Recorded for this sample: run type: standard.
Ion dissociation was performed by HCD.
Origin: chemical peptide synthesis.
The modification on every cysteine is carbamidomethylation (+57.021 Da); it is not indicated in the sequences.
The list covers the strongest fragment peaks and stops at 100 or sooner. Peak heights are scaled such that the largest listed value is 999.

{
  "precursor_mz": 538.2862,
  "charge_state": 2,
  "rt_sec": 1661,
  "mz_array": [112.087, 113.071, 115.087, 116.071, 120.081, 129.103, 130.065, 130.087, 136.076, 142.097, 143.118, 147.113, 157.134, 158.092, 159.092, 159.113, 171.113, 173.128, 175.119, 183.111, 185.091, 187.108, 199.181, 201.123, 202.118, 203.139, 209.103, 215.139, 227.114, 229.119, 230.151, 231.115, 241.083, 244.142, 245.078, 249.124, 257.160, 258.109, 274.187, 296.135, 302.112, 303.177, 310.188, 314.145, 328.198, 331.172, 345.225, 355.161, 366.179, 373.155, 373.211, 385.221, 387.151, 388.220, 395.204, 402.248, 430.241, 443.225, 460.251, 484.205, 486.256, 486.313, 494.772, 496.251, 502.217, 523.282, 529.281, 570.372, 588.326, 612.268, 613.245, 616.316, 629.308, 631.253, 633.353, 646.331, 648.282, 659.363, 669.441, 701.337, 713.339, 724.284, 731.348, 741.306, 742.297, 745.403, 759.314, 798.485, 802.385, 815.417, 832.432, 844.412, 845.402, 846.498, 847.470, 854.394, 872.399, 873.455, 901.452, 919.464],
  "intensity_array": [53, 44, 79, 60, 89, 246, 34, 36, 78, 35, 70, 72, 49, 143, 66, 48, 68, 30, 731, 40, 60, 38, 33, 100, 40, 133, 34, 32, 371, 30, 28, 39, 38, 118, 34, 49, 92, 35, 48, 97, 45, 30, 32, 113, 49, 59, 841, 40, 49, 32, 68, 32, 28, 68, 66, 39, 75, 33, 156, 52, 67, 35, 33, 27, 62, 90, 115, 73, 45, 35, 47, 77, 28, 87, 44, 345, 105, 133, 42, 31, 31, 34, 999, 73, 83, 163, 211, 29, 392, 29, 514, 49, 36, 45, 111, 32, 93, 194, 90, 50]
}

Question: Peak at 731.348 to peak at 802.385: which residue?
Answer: Taking the difference yields 71.037, in agreement with alanine (A), residue mass 71.037.

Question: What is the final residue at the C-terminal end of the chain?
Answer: Arginine, written R.

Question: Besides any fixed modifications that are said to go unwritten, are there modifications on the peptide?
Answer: The answer is no.

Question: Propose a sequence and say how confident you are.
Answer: SRSVWDAVR (prob. 99%)

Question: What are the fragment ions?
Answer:
| m/z | ion |
|---|---|
| 112.087 | Imm-R-NH3 |
| 143.118 | internal-AV-CO |
| 158.092 | y1-NH3 |
| 159.092 | Imm-W |
| 159.113 | internal-SV-CO |
| 171.113 | internal-AV |
| 175.119 | y1 |
| 187.108 | internal-SV |
| 227.114 | b2-NH3 |
| 244.142 | b2 |
| 257.160 | y2-NH3 |
| 274.187 | y2 |
| 302.112 | internal-WD |
| 303.177 | a3 |
| 314.145 | b3-NH3 |
| 328.198 | y3-NH3 |
| 331.172 | b3 |
| 345.225 | y3 |
| 366.179 | b6²⁺ |
| 402.248 | a4 |
| 430.241 | b4 |
| 443.225 | y4-NH3 |
| 460.251 | y4 |
| 486.256 | y8-NH3²⁺ |
| 494.772 | y8²⁺ |
| 529.281 | precursor-H2O²⁺ |
| 588.326 | a5 |
| 616.316 | b5 |
| 629.308 | y5-NH3 |
| 646.331 | y5 |
| 713.339 | b6-H2O |
| 731.348 | b6 |
| 745.403 | y6 |
| 802.385 | b7 |
| 832.432 | y7 |
| 873.455 | a8 |
| 901.452 | b8 |

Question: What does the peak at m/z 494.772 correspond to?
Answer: m/z 494.772 represents y8²⁺, namely the last 8 residues (RSVWDAVR), charge 2+.

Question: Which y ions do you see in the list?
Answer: y1, y2, y3, y4, y5, y6, y7 and y8.